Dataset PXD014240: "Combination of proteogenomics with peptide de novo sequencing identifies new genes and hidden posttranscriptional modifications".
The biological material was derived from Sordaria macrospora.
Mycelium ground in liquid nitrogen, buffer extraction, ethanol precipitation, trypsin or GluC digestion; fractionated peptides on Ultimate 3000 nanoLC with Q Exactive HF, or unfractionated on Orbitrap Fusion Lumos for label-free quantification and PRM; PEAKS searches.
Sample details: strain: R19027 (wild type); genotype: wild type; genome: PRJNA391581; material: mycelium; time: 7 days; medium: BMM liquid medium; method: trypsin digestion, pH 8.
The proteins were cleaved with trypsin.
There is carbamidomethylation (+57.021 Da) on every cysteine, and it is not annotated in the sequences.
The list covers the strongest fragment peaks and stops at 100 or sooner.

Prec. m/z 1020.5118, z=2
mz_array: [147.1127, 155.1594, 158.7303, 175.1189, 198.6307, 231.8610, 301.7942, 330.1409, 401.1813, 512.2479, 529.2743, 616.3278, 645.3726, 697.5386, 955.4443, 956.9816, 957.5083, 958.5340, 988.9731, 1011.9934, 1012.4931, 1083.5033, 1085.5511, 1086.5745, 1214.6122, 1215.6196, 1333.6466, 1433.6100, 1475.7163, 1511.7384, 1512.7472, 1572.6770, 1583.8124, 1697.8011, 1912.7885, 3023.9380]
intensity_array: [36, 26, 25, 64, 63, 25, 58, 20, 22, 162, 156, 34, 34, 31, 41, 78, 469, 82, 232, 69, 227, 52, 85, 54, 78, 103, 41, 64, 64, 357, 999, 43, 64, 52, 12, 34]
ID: KTNNAPAEEQPGSAGLSAAAR (confidence 90%)
Elemental formula: C83H138N28O32; Explained intensity: 42%; Bonds covered: 6 of 20; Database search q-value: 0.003; Organism: Sordaria macrospora; Neutral mass: 2039.009 Da
Peak identities: 957.5083 -> y11, 1511.7384 -> y16, 512.2479 -> b5-17, 529.2743 -> b5, 1215.6196 -> y13 isotope, 1085.5511 -> y12, 1214.6122 -> y13, 1011.9934 -> prec-17^2, 175.1189 -> y1, 1083.5033 -> b10, 955.4443 -> b9, 645.3726 -> y7, 330.1409 -> int TNN